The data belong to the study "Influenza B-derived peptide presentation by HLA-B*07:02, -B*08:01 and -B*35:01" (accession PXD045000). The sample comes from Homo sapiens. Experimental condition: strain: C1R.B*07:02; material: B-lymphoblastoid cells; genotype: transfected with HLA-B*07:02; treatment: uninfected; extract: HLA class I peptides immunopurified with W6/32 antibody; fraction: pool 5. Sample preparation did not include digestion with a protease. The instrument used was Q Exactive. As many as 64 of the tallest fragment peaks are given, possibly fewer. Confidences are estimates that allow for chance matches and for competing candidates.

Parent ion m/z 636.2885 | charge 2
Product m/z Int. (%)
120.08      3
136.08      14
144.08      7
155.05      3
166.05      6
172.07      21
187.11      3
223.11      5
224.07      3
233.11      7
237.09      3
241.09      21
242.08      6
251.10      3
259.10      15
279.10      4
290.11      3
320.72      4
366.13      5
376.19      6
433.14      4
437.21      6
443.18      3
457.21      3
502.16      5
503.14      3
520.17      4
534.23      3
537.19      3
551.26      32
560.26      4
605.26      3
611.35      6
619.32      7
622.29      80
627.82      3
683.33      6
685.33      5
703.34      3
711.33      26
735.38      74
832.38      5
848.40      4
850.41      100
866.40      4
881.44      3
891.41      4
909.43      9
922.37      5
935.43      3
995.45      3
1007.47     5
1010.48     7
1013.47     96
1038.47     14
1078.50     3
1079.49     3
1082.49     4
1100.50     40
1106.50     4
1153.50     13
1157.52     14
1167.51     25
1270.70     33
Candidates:
  NGSYDLANRDF 99%
Modifications: none
Molecular formula: C54H78N16O20
Bonds covered: 8 of 10
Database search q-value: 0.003
Organism: Homo sapiens
Neutral mass: 1270.562 Da
Residues whose order the peaks leave open: R9-F11
Marked peaks: 437.21 -> y3+, 551.26 -> y4+, 622.29 -> y5+, 735.38 -> y6+, 850.41 -> y7+, 1013.47 -> y8+, 1100.50 -> y9+, 1157.52 -> y10+, 172.07 -> b2+, 259.10 -> b3+, 537.19 -> b5+, 534.23 -> y4-NH3+, 1082.49 -> y9-H2O+, 155.05 -> b2-NH3+, 241.09 -> b3-H2O+, 242.08 -> b3-NH3+, 520.17 -> b5-NH3+, 144.08 -> a2+, 223.11 -> internal SY-CO, 251.10 -> internal SY, 279.10 -> internal YD, 366.13 -> internal SYD, 457.21 -> internal ANRD, 120.08 -> imm. F, 136.08 -> imm. Y